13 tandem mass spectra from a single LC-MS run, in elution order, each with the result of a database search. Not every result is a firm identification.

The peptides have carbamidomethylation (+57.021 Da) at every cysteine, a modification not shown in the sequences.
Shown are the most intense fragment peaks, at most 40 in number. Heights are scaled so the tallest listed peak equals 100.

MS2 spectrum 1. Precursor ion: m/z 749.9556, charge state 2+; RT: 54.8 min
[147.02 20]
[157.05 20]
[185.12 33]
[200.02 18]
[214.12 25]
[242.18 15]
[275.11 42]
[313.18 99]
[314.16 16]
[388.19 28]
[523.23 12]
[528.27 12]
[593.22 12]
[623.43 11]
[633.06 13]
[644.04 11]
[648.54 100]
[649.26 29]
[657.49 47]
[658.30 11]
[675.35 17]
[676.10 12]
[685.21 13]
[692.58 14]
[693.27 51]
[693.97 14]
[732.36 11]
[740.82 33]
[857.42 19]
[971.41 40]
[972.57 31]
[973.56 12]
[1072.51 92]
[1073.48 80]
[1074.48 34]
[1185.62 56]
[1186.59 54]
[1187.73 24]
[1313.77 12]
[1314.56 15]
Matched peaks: 147.02 y1, 157.05 a2, 185.12 b2, 275.11 y2, 313.18 b3, 388.19 y3, 593.22 y10++, 657.49 y11++, 693.27 y12++, 740.82 precursor-H2O++, 857.42 y7, 971.41 y8, 972.57 y8 isotope, 1072.51 y9, 1185.62 y10, 1313.77 y11
Peptide candidates:
  IAQLTNENILLKK isolated at M+1 (very high, 99%)
Calculated mass: 1496.8926 Da; Source protein: Copper amine oxidase-like N-terminal domain-containing protein (HMPREF0389_01489, D6GTQ0)

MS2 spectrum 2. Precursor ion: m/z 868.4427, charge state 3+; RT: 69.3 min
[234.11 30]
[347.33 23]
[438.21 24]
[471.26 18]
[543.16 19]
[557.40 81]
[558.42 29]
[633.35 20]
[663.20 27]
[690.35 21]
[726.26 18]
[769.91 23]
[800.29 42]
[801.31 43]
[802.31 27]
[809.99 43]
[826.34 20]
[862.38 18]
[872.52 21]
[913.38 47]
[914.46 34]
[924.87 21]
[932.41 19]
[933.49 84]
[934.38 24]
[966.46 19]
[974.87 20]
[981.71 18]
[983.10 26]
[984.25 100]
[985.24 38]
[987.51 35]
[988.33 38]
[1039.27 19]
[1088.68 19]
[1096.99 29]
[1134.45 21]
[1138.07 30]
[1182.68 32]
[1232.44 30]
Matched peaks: 234.11 y2, 347.33 y3, 471.26 b4, 557.40 y5, 558.42 y5 isotope, 690.35 b14-H2O++, 726.26 b15-H2O++ or b15-NH3++, 800.29 b7, 809.99 y16++, 862.38 precursor-H2O+++, 872.52 y8, 913.38 b8, 914.46 b8 isotope, 966.46 b9-H2O, 987.51 y9, 1134.45 y10
Peptide candidates:
  YIGHEEAIAPSGATAM[Oxidation]DTTLPIISK isolated at M+1 (high, 90%)
Calculated mass: 2601.2996 Da; Source protein: Uncharacterized protein (HMPREF0389_01307, D6GT69)

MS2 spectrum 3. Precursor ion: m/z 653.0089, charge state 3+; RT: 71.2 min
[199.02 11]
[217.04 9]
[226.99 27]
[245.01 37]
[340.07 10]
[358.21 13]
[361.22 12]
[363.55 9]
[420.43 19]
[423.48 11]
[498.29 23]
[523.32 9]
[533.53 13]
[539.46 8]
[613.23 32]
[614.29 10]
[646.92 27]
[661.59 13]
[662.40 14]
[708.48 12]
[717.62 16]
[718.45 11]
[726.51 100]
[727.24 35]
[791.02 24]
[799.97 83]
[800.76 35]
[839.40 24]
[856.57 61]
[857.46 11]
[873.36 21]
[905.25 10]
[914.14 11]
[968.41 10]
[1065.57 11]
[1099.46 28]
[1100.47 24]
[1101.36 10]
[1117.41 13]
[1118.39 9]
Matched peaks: 217.04 a2, 226.99 b2-H2O, 245.01 b2, 340.07 b3-H2O, 358.21 b3, 361.22 y3, 420.43 y7++, 498.29 y4, 533.53 y9++, 613.23 y5, 614.29 y5 isotope, 646.92 precursor-H2O+++, 726.51 y6 or y12++, 791.02 y13-H2O++, 799.97 y13++, 839.40 y7, 856.57 y14++, 873.36 b7-H2O, 914.14 y15++, 968.41 y8, 1065.57 y9, 1099.46 b9-H2O, 1100.47 b9-H2O isotope, 1117.41 b9, 1118.39 b9 isotope
Peptide candidates:
  EDLFERTPEILDHTIK isolated at M+1 (very high, 99%)
Calculated mass: 1955.0000 Da; Source protein: Peptidase, M20/M25/M40 family (HMPREF0389_01356, D6GTB8)

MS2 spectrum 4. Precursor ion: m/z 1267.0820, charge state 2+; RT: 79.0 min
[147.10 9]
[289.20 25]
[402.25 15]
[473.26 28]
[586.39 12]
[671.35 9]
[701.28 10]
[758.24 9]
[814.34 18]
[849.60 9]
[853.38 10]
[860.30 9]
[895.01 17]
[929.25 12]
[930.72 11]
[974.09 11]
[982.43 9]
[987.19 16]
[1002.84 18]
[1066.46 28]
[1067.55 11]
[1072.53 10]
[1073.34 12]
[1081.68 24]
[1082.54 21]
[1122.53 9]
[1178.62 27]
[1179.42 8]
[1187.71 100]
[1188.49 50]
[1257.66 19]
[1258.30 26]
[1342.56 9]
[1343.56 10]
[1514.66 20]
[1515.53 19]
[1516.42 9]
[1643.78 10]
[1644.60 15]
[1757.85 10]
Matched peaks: 147.10 y1, 289.20 y3, 402.25 y4, 473.26 y5, 586.39 y6, 671.35 b7-H2O, 701.28 y7, 758.24 b8-H2O, 814.34 y8, 929.25 y9, 974.09 b18++, 1002.84 y18++, 1066.46 y10, 1067.55 y10 isotope, 1072.53 y20-H2O++, 1081.68 y20++, 1122.53 b21++, 1178.62 y22-H2O++, 1187.71 y22++, 1257.66 precursor-H2O++, 1342.56 y12, 1514.66 y14, 1515.53 y14 isotope, 1643.78 y15
Peptide candidates:
  ASPDGTCSIEGDEFHDIDIAIAAK isolated at M+1 (very high, 99%)
Calculated mass: 2531.1486 Da; Source protein: Glutaconate CoA-transferase subunit A (gctA, D6GTN1)

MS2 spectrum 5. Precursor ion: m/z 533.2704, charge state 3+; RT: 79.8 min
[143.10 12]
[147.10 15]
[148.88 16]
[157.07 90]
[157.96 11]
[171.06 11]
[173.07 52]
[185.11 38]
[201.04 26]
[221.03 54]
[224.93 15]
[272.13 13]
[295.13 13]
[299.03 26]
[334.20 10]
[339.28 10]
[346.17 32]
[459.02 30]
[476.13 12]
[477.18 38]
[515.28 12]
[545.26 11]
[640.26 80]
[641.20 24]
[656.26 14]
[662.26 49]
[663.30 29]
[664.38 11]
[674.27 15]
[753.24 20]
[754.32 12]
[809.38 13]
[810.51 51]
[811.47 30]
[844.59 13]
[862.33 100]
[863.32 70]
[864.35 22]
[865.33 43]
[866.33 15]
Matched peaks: 147.10 y1, 299.03 b3-H2O, 346.17 y4, 477.18 y5, 545.26 b5, 640.26 y6, 641.20 y6 isotope, 656.26 b6-H2O, 662.26 b12++, 674.27 b6, 753.24 y7, 754.32 y7 isotope, 810.51 y8, 811.47 y8 isotope
Peptide candidates:
  NTTVEELGLYMAGAK isolated at M+1 (very high, 99%)
Calculated mass: 1595.7865 Da; Source protein: ABC transporter, ATP-binding protein (HMPREF0389_01013, D6GQN8)

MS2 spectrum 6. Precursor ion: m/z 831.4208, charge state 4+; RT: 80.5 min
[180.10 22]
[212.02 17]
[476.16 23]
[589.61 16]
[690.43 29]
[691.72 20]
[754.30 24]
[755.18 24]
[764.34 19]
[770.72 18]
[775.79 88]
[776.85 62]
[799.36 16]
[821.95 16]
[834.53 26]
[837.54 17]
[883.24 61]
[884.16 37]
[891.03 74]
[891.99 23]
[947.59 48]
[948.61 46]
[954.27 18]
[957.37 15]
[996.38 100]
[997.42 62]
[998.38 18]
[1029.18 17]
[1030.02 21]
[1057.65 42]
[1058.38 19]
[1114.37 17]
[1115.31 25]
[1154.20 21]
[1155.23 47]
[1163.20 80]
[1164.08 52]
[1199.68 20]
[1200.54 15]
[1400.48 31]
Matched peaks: 476.16 y4, 690.43 y6, 754.30 b7, 770.72 b14++, 775.79 y20+++, 834.53 y14++, 837.54 y7, 883.24 b8, 884.16 b8 isotope, 891.03 y15++, 947.59 y16++, 996.38 b9, 997.42 b9 isotope, 1029.18 y17++, 1057.65 y18++, 1114.37 y19++, 1154.20 y20-H2O++, 1163.20 y20++
Peptide candidates:
  KLGENPDELPNGYLIDNKDETQFTLTLDK isolated at M+2 (very high, 98%)
Calculated mass: 3319.6460 Da; Source protein: Uncharacterized protein (HMPREF0389_01339, D6GTA1)

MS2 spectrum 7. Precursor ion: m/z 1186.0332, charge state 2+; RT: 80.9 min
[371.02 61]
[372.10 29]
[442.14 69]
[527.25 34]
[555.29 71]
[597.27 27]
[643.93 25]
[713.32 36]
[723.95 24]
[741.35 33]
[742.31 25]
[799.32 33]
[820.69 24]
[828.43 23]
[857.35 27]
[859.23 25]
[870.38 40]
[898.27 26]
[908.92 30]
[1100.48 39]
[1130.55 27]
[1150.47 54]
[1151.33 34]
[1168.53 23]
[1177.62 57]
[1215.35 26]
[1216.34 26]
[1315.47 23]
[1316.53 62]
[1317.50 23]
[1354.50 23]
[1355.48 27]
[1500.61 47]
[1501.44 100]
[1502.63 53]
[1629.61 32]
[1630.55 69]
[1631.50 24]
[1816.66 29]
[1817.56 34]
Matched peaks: 442.14 b5, 527.25 a6, 555.29 b6, 597.27 y5, 713.32 a7 or y12-H2O++, 741.35 b7, 857.35 y7, 870.38 b8, 1150.47 y20++, 1315.47 y11, 1500.61 y13, 1629.61 y14
Peptide candidates:
  APSADLWEGQTDEIEMGTTYR isolated at M+1 (moderate, 75%)
  APSADLWEGQ[Deamidated]TDEIEMGTTYR (very low, 15%)
Source protein: NH(3)-dependent NAD(+) synthetase (nadE, D6GQG6)

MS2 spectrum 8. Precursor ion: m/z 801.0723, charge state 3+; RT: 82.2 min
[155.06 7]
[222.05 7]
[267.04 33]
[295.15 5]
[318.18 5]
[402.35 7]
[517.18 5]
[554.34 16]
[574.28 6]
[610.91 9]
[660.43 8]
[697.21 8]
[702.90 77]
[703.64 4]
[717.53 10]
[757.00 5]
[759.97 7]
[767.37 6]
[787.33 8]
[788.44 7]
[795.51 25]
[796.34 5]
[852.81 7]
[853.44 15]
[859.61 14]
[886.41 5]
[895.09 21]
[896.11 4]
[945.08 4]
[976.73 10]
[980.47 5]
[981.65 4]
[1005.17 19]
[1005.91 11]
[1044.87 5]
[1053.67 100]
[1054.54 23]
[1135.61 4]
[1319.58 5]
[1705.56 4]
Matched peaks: 267.04 a2, 295.15 b2, 402.35 y4, 517.18 y5, 574.28 y6, 702.90 y20+++, 759.97 y14++, 787.33 y8, 795.51 y15++, 859.61 y16++, 886.41 y9, 895.09 y17++, 976.73 y18++, 1005.17 y19++, 1053.67 y20++
Peptide candidates:
  MYPGYAQAFRTDIVNVGDIAAK isolated at M+1 (very high, 99%)
Calculated mass: 2399.1944 Da; Source protein: Uncharacterized protein (HMPREF0389_00797, D6GQ22)

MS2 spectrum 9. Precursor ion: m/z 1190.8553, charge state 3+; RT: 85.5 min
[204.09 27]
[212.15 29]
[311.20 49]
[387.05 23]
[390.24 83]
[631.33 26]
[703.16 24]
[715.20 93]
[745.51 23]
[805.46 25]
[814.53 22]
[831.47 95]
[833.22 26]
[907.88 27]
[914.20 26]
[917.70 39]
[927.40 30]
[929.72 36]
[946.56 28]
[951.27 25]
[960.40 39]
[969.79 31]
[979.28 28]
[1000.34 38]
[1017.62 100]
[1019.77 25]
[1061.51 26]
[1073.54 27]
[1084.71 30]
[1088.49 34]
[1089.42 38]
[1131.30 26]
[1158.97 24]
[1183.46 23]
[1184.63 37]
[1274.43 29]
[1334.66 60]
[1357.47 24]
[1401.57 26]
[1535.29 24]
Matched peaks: 204.09 y2, 387.05 b4-H2O, 390.24 y3, 631.33 y5, 715.20 b7, 814.53 y7-NH3, 831.47 y7, 927.40 b9-H2O, 946.56 b18++, 960.40 y8, 1017.62 y9, 1073.54 b10, 1088.49 y10, 1183.46 y22-NH3++ or y22-H2O++, 1184.63 precursor-H2O+++, 1274.43 b12, 1334.66 y12, 1357.47 b13-H2O
Peptide candidates:
  STTDPNVTEQNSTDETGNTNEDMAGESLLQWGK isolated at M+1 (high, 85%)
Calculated mass: 3568.5384 Da; Source protein: Lipoprotein (HMPREF0389_01610, D6GU20)

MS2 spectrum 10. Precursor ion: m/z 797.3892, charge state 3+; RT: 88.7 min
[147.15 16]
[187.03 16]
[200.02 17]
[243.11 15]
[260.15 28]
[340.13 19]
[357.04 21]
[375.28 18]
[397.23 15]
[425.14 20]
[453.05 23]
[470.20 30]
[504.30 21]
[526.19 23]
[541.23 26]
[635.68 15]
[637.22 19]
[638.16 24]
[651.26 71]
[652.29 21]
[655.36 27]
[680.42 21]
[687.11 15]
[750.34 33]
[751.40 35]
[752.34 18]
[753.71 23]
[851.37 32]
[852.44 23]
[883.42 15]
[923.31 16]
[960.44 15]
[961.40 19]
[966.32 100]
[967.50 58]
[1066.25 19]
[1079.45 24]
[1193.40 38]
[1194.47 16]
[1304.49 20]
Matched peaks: 147.15 y1, 243.11 b2 or y2-NH3, 260.15 y2, 340.13 b3-NH3, 357.04 b3, 375.28 y3, 470.20 b4, 504.30 y4, 526.19 b10-H2O++, 541.23 b5, 637.22 b6-H2O, 638.16 b6-NH3, 651.26 y5, 652.29 y5 isotope, 655.36 b6, 750.34 y6, 751.40 b7-NH3, 752.34 b7-NH3 isotope, 851.37 y7, 883.42 b8, 923.31 b9-NH3, 961.40 y17++, 966.32 y8, 967.50 y8 isotope, 1066.25 b19++ or y19-NH3++, 1079.45 y9, 1193.40 y10, 1194.47 y10 isotope
Peptide candidates:
  QNNIANIN[Deamidated]GEQNIDTVFEDIK (high, 85%)
Calculated mass: 2389.1397 Da; Error: +2.5 ppm; Source protein: Adenylate kinase (adk, D6GQ51)

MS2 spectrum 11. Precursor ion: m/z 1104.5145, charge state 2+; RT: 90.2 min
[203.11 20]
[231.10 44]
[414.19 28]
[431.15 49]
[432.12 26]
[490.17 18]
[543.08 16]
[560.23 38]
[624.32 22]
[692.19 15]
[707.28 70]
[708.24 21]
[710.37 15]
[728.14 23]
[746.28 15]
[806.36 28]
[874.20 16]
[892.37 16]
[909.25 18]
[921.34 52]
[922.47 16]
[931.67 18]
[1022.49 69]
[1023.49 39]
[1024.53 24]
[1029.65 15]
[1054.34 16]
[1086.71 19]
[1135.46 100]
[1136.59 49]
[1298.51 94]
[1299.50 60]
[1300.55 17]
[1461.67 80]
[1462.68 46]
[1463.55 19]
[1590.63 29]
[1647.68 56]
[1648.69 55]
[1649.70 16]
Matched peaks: 203.11 a2, 231.10 b2, 414.19 y4-NH3 or b4-H2O, 431.15 y4, 432.12 b4, 543.08 b5-NH3, 560.23 y5, 707.28 y6, 708.24 y6 isotope, 728.14 b7-H2O, 746.28 b7, 806.36 y7, 892.37 b8-NH3, 909.25 b8, 921.34 y8, 922.47 y8 isotope, 1022.49 y9, 1023.49 y9 isotope, 1054.34 b9-H2O, 1135.46 y10, 1136.59 y10 isotope, 1298.51 y11, 1299.50 y11 isotope, 1461.67 y12, 1462.68 y12 isotope, 1590.63 y13, 1647.68 y14, 1648.69 y14 isotope
Peptide candidates:
  TENSQGEYYLTDVFENVAK isolated at M+1 (very high, 99%)
Calculated mass: 2206.0066 Da; Source protein: Bifunctional protein GlmU (glmU, D6GSL9)

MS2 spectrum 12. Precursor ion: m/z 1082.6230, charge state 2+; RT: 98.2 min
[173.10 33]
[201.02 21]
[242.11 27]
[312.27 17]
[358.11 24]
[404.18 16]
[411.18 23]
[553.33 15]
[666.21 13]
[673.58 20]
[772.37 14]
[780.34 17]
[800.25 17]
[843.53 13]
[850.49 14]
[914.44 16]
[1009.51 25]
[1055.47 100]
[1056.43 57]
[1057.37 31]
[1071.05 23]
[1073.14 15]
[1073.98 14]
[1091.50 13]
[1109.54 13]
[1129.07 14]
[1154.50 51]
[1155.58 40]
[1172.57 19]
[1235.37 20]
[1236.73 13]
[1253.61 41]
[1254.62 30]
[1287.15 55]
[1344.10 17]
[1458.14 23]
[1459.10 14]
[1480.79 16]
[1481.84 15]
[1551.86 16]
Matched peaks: 242.11 b2, 404.18 y4, 666.21 b6-NH3, 780.34 b7-NH3, 843.53 y9, 1009.51 b9, 1055.47 y11, 1056.43 y11 isotope, 1073.14 precursor-H2O++, 1091.50 b10-NH3, 1154.50 y12, 1155.58 y12 isotope, 1236.73 y13-NH3, 1253.61 y13, 1254.62 y13 isotope, 1480.79 y15, 1481.84 y15 isotope, 1551.86 y16
Peptide candidates:
  QIIEQANLVVPDGIGLVIGSK isolated at M+1 (high, 90%)
Calculated mass: 2162.2311 Da; Source protein: N-acetylglucosaminyldiphosphoundecaprenol N-acetyl-beta-D-mannosaminyltransferase (HMPREF0389_01073, D6GQU8)

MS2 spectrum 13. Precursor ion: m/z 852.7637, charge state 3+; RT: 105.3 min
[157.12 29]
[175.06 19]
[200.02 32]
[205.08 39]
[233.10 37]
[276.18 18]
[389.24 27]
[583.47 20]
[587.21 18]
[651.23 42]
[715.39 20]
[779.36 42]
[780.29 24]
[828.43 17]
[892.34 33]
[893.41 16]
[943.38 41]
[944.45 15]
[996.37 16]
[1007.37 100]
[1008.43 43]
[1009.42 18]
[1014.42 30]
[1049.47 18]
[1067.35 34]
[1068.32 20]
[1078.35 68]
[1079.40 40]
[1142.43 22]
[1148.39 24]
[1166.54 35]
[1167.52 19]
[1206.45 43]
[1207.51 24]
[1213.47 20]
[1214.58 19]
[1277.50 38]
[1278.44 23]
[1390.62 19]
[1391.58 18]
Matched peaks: 175.06 y1, 205.08 a2, 233.10 b2, 276.18 y2, 389.24 y3, 583.47 b11++, 651.23 y5, 779.36 y6, 892.34 y7, 893.41 y7 isotope, 996.37 b9, 1007.37 y8, 1008.43 y8 isotope, 1049.47 b10-H2O, 1067.35 b10, 1068.32 b10 isotope, 1078.35 y9, 1079.40 y9 isotope, 1148.39 b11-H2O, 1166.54 b11, 1167.52 b11 isotope, 1206.45 y10, 1207.51 y10 isotope, 1277.50 y11, 1278.44 y11 isotope, 1390.62 y12, 1391.58 y12 isotope
Peptide candidates:
  TMLGYLTTDAVIAQADLQDM[Oxidation]LTR (very high, 99%)
Calculated mass: 2555.2611 Da; Error: +3.2 ppm; Source protein: Arginine biosynthesis bifunctional protein ArgJ (argJ, D6GTX8); Cleavage: one end was not made by the enzyme

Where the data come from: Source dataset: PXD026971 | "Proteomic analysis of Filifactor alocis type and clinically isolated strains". Origin (species): Filifactor alocis. Sample conditions: material: cells; medium: fastidious anaerobe agar; time: 3 days; extract: tryptic digest (PreOmics iST). For digestion, trypsin was used. The instrument was Orbitrap Fusion, and the fragmentation method was HCD. Low-resolution MS/MS; allow 0.5 m/z on fragment masses.